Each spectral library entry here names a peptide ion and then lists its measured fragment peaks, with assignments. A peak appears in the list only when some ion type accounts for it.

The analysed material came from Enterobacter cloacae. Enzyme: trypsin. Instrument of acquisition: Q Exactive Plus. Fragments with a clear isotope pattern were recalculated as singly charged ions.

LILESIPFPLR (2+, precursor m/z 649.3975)
102.056 3 imm(E)
120.081 6 imm(F)
173.129 2 int SI-CO
175.119 10 y1
183.150 1 int IP-CO
199.181 44 a2
201.124 3 int SI
211.145 1 int IP
215.140 7 int LE-CO
217.136 1 int PF-CO
227.176 35 b2
243.134 12 int LE
245.130 2 int PF
312.156 11 int LES-H2O
330.167 8 int LES
340.260 7 b3
356.218 4 int ILE
368.231 7 y3-NH3
385.257 6 y3
443.249 3 int ILES
469.302 2 b4
532.328 2 y4
538.324 6 b5-H2O
556.335 2 b5
612.350 5 y5-NH3
629.378 100 y5
742.464 10 y6
829.494 40 y7
940.523 3 y8-H2O
958.538 33 y8
1053.602 2 y9-H2O
1071.622 60 y9
1184.697 1 y10
Assignment confidence: high

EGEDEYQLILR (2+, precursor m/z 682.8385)
102.056 32 a1
136.076 37 imm(Y)
159.077 16 a2
169.061 23 b2-H2O
175.120 68 y1
187.072 18 b2
199.181 61 int LI-CO
227.176 29 int LI
245.077 33 int ED
288.204 57 y2
298.104 27 b3-H2O
401.288 47 y3
413.131 32 b4-H2O
514.373 60 y4
542.175 26 b5-H2O
625.404 13 y5-NH3
642.432 84 y5
805.496 100 y6
934.539 39 y7
1049.557 89 y8
Assignment confidence: high

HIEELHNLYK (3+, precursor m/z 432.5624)
102.056 9 imm(E)
110.072 100 imm(H)
129.103 36 y1-H2O
130.087 28 y1-NH3
136.076 57 imm(Y)
147.113 26 y1
200.139 4 int NL-CO
223.156 21 a2
228.135 4 int NL
249.160 19 int LY-CO
251.151 18 b2
252.110 4 int HN
277.155 4 int LY
310.177 13 y2
362.181 6 b3-H2O
365.193 4 int LHN
509.237 21 b4
537.306 11 y4
622.321 19 b5
674.365 19 y5
731.387 9 a6
759.381 43 b6
787.446 6 y6
873.422 83 b7
958.515 11 a8
986.508 17 b8
1027.522 8 y8-H2O
1045.542 11 y8
1295.677 19 p
Assignment confidence: high

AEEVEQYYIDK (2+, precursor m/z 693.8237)
101.072 7 imm(Q)
102.056 35 imm(E)
129.103 26 y1-H2O
130.087 13 y1-NH3
136.076 51 imm(Y)
147.113 28 y1
173.092 86 a2
201.087 100 b2
201.124 23 int EV-CO
211.109 8 int EV-H2O
229.118 16 int EV
258.110 6 int EQ
259.094 7 int EE
262.140 31 y2
327.135 9 int YY
330.131 54 b3
340.152 9 int EEV-H2O
357.179 8 int VEQ
358.162 6 int EEV
375.225 25 y3
538.288 37 y4
701.350 36 y5
812.382 22 y6-NH3
829.406 25 y6
958.453 89 y7
1057.522 40 y8
1168.549 6 y9-H2O
1186.562 39 y9
Assignment confidence: high